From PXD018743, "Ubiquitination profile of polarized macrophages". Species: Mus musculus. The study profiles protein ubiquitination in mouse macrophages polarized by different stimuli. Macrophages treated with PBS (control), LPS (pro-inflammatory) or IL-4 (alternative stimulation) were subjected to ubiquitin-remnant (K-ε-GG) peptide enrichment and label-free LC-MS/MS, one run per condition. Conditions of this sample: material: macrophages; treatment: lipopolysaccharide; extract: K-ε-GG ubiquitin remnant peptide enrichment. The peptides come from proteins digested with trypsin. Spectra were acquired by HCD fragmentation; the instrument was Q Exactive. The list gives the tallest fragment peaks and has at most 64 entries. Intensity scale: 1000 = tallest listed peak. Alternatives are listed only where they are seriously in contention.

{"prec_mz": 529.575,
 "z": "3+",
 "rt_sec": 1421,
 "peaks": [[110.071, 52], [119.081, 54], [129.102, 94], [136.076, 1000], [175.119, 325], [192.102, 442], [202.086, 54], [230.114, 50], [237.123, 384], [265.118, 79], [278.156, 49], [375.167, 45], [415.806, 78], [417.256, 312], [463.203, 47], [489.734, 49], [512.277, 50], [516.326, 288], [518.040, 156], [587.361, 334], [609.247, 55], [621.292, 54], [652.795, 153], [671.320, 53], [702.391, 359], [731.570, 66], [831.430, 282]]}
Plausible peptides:
  YTQDTM(ox)EDAVK(gg)R	almost certain
Matched intensity: 75%
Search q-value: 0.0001
From protein: von Willebrand factor A domain-containing protein 5A (Vwa5a, Q99KC8)
Organism: Mus musculus
Observed mass: 1585.703 Da
Fragment annotation:
  136.076 imm. Y
  175.119 y1
  230.114 int. TQ
  237.123 a2
  265.118 b2
  375.167 b3-H2O
  417.256 y2
  489.734 y7++
  516.326 y3
  587.361 y4
  609.247 b5
  652.795 y10-H2O++
  702.391 y5
  831.430 y6